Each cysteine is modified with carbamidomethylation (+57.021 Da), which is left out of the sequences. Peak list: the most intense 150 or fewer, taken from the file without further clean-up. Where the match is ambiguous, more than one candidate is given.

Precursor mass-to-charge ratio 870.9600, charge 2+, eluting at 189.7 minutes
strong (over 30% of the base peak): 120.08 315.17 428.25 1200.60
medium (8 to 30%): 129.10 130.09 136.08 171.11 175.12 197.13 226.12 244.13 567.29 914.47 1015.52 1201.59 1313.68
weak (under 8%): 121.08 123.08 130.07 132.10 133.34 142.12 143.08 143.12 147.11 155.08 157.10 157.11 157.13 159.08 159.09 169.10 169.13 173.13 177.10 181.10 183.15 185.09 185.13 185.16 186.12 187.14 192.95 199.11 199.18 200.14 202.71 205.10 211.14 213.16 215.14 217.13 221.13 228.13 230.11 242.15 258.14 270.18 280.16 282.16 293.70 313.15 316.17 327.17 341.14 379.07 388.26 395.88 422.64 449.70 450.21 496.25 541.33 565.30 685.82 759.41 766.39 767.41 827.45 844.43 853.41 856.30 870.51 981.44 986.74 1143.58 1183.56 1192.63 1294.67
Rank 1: [+43.0058]-SLALLGQTFSLASSFR, probability 90%
Calculated mass: 1739.9206 Da
Precursor mass error: -8.7 ppm
Intensity explained: 55%
Backbone bonds with an ion: 11 of 15
Protein match: SURP and G-patch domain-containing protein 2 (SUGP2, Q8IX01)
Location: 479-494
Taxon: Homo sapiens
Neutral mass: 1739.905 Da
Fragment annotation: y1 (175.12), y4 (496.25), y5 (567.29), y7 (767.41), y8 (914.47), y9 (1015.52), y10 (1143.58), y11 (1200.60), y12 (1313.68), b2 (244.13), b3 (315.17), b4 (428.25), b5 (541.33), b8 (827.45), y1-H2O (157.11), y11-NH3 (1183.56), b2-H2O (226.12), LG-CO internal (143.12), LA-CO internal (157.13), AS internal (159.08), LG internal (171.11), LA internal (185.13), QT internal (230.11), imm. F (120.08), imm. F 13C (121.08), b3 13C (316.17)

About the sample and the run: Sampled organism(s): Homo sapiens. The digesting enzyme was trypsin. MS2 fragmentation method: HCD.